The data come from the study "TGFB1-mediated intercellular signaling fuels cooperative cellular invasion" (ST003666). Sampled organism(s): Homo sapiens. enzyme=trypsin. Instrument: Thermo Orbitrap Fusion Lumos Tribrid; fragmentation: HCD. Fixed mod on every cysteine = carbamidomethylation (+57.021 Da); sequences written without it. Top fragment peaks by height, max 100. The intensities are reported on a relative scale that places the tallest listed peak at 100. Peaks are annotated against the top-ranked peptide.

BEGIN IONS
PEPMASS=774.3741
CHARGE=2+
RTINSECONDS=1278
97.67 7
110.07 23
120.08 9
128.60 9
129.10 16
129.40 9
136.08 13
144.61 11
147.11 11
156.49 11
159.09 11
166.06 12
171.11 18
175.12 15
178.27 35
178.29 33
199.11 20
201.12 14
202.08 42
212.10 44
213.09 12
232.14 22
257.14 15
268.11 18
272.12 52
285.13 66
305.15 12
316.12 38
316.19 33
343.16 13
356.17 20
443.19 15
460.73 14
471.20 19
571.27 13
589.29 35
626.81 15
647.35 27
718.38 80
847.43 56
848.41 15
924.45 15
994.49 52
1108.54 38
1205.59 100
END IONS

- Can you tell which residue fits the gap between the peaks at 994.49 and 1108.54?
  The interval measures 114.05 and matches asparagine (N), residue mass 114.04.

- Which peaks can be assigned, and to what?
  {"y1": 175.12, "y2": 232.14, "y6": 647.35, "y7": 718.38, "y8": 847.43, "y9": 994.49, "y10": 1108.54, "y11": 1205.59, "b3": 272.12, "b4": 343.16, "immonium F": 120.08}

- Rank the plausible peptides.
    GDVAPNFEANTTVGR, confident, 99%

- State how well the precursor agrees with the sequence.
  The m/z calculates to 774.3761, so the error is -2.5 ppm.

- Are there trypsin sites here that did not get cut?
  No missed sites.

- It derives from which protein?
  Peroxiredoxin-6 (PRDX6, P30041), residues 8 to 22.